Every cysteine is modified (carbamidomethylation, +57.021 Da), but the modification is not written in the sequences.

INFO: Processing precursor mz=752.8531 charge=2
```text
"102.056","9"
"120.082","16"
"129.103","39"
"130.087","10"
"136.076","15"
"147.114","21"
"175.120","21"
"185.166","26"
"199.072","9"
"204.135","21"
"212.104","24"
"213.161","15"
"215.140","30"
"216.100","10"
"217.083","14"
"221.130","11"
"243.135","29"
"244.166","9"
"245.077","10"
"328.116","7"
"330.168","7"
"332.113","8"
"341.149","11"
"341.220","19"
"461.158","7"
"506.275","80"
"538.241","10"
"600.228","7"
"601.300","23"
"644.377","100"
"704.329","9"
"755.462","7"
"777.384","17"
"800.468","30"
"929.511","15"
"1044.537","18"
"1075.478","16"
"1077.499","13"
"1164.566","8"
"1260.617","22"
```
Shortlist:
1. PNESGDKPEFAEGK (0.99)
Formula: C64H97N17O25
Calculated mass: 1503.6842 Da
Mass error: +5.0 ppm
Share of listed intensity explained: 25%
Bonds covered: 7 of 13
Organism: Candida albicans
Neutral mass: 1503.692 Da
Peaks accounted for: 147.11 (y1), 204.14 (y2), 777.38 (y7), 1164.57 (y11), 704.33 (y13++), 212.10 (b2), 341.15 (b3), 600.23 (b6), 129.10 (y1-H2O), 130.09 (y1-NH3), 102.06 (immonium E), 120.08 (immonium F)

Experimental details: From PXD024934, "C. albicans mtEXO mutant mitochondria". The specimen is from Candida albicans. Recorded for this sample: material: isolated mitochondria; extract: FASP trypsin digest. Proteins were digested with trypsin. The instrument was LTQ Orbitrap Elite, and the fragmentation method was HCD.